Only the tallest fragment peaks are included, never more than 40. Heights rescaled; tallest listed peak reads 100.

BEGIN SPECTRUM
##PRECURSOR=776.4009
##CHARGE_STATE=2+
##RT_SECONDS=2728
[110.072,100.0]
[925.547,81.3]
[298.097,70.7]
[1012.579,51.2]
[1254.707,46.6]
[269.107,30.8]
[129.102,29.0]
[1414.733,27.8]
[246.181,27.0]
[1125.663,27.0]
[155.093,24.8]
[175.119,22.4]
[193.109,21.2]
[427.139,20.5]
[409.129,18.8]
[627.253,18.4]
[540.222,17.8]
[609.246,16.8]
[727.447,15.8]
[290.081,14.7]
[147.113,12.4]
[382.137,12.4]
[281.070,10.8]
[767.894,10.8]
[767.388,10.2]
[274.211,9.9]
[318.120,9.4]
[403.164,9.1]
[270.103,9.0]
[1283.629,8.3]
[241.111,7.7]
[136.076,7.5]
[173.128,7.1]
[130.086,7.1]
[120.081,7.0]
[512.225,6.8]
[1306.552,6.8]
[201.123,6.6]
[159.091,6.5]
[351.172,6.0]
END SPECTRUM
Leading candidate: HC[+57.0215]ELSPTPTGALLR, 99%
Molecular formula: C66H110N20O21S
Theoretical neutral mass: 1550.7875 Da
Intensity explained: 70%
Backbone bonds with an ion: 7 of 13
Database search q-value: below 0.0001
Protein: FHA domain protein (MXAN_3203, Q1D7G9)
Protein positions: 336-349
Taxon: Myxococcus xanthus
Neutral mass: 1550.787 Da
Matched peaks: H immonium (110.072); y9 (925.547); b2 (298.097); y10 (1012.579); y12 (1254.707); y13 (1414.733); y11 (1125.663); y1 (175.119); b3 (427.139); b3-H2O (409.129); b5 (627.253); b4 (540.222); b5-H2O (609.246); y7 (727.447); internal C[+57.0215]E (290.081); p-NH3^2 (767.894); internal C[+57.0215]EL (403.164); a2 (270.103); internal LS-CO (173.128); a4 (512.225); internal LS (201.123)

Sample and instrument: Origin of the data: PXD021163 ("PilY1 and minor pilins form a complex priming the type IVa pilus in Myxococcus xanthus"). The sample was taken from Myxococcus xanthus DK 1622. Sample details: strain: DK1622 derivative. Protein cleavage by trypsin. Instrument for these spectra: Q Exactive.